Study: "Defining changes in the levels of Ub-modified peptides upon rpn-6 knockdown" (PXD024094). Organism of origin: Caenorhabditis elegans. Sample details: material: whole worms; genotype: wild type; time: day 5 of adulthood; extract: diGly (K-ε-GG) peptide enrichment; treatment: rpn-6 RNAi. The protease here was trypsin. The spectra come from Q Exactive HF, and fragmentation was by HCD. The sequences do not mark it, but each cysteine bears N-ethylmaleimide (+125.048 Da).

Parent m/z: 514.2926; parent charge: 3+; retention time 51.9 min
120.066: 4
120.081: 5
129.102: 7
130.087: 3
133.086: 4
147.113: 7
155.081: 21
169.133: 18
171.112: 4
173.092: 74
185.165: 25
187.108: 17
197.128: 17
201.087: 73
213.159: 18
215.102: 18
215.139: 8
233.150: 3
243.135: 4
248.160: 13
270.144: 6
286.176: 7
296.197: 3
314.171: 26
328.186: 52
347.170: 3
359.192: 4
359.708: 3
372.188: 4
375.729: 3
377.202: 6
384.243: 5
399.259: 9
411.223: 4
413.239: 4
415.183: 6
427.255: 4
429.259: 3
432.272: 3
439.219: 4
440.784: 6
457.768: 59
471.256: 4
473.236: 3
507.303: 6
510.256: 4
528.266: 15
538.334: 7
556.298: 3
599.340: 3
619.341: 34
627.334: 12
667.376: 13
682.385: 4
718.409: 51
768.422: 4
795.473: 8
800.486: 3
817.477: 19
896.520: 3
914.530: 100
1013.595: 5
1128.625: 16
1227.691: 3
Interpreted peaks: y1-H2O at 129.102, y1-NH3 at 130.087, y1 at 147.113, int(VP-CO) at 169.133, a2 at 173.092, int(IV-CO) at 185.165, int(VD-CO) at 187.108, int(VP) at 197.128, b2 at 201.087, int(IV) at 213.159, int(VD) at 215.102, int(EI-CO) at 215.139, int(EI) at 243.135, y2 at 248.160, a3 at 286.176, int(VPV) at 296.197, b3 at 314.171, int(IVD) at 328.186, y3-H2O at 359.192, y5++ at 359.708, int(K(gg)E) at 372.188, y3 at 377.202, int(VDVP) at 411.223, b4 at 413.239, int(IVDV) at 427.255, y7++ at 457.768, int(VK(gg)E) at 471.256, int(K(gg)ET) at 473.236, y8++ at 507.303, b5-H2O at 510.256, b5 at 528.266, int(PVVK(gg)) at 538.334, y9-NH3++ at 556.298, a6 at 599.340, y4 at 619.341, b6 at 627.334, int(PVVK(gg)E) at 667.376, y5 at 718.409, int(PVVK(gg)ET) at 768.422, y6 at 817.477, y7-H2O at 896.520, y7 at 914.530, y8 at 1013.595, y9 at 1128.625, y10 at 1227.691
Candidates, best first:
#1 AEIVDVPVVK(gg)ETK [firm, 99%]
Modified residues: a diglycine remnant of ubiquitin on K10
Molecular formula: C68H117N17O23
Calculated mass: 1539.8508 Da
Precursor error: +3.3 ppm
Explained intensity: 89%
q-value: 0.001
From protein: Moesin/ezrin/radixin homolog 1 (frm-1, G5EEG8)
Measured neutral mass: 1539.856 Da
Peptide ends: one end was not made by the enzyme
Order taken from the database: A1-E2